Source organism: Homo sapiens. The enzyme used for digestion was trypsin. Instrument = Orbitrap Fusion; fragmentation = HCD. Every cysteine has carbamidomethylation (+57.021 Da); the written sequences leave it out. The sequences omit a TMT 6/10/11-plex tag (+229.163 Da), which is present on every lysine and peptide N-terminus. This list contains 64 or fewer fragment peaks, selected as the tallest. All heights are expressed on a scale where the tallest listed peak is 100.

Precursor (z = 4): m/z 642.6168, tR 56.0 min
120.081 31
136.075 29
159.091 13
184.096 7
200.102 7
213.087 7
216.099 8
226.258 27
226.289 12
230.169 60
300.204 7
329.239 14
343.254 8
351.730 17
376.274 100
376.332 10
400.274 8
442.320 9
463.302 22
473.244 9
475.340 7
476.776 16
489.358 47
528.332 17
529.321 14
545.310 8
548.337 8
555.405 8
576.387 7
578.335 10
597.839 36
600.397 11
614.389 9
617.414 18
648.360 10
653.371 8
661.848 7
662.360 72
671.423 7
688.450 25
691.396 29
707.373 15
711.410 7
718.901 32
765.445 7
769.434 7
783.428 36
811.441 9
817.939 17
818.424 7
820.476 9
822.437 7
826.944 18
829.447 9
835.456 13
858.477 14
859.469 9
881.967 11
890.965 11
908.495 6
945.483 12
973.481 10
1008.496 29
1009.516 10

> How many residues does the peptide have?
Number of residues: 16.

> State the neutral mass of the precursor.
It is 2566.438 Da, since (m/z − 1.00728) × 4 gives that value.

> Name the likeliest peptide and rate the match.
SDKYIEELESQVAQLK (confidence 0.99)

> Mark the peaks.
376.274 -> y1; 662.360 -> b7 2+; 230.169 -> intact tag; 489.358 -> y2; 783.428 -> b9 2+; 597.839 -> b6 2+; 718.901 -> b8 2+; 136.075 -> immonium Y; 688.450 -> y4; 826.944 -> b10 2+; 617.414 -> y3; 817.939 -> b10-H2O 2+; 476.776 -> b4 2+; 890.965 -> b11 2+; 881.967 -> b11-H2O 2+; 216.099 -> internal SQ; 671.423 -> y4-NH3; 818.424 -> b10-NH3 2+; 200.102 -> internal AQ